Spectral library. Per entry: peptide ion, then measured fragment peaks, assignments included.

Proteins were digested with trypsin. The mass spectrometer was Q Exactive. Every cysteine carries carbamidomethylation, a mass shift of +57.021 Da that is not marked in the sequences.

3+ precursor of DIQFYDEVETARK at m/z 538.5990
101.071  128 imm. Q
102.055  99 imm. E
110.072  48
115.087  19
120.081  526 imm. F
129.066  20
129.103  152 y1-H2O
130.086  54 y1-NH3
132.081  22
133.061  22
136.076  566 imm. Y
141.102  86
147.113  64 y1
155.118  25
156.102  112
158.092  19
159.092  137
167.055  10
170.059  12
175.119  108
183.113  70
184.097  16
185.164  12
187.072  10
187.087  11
187.107  11
197.128  12
199.071  15
199.108  16
200.139  18
201.123  999 a2
215.139  63
219.115  15
227.103  40
229.118  71 b2
231.114  118
233.165  40
243.135  13
244.094  19
245.077  74 int(DE)
248.139  87
251.102  14 int(YD-CO)
258.124  51
259.123  52
279.098  95 int(YD)
283.145  130 int(FY-CO)
299.062  24
303.217  12 y2
311.141  17 int(FY)
331.208  96
347.206  41
357.177  40 b3
371.174  16
374.251  28 y3
395.179  12
408.140  40 int(YDE)
426.166  15 int(FYD)
441.204  13
443.253  16
446.236  65
459.250  106
471.169  17
475.300  166 y4
476.245  66
536.214  23
555.770  14 y9++
575.316  22
586.332  31 y5-H2O
587.318  23 y5-NH3
601.111  24
604.340  249 y5
630.429  19
684.330  48 y11-H2O++
703.414  142 y6
704.368  34
814.447  23 y7-H2O
818.449  29
819.381  35
821.356  18
832.455  97 y7
947.478  231 y8
982.447  29
1110.533  153 y9
Probability correct: 0.99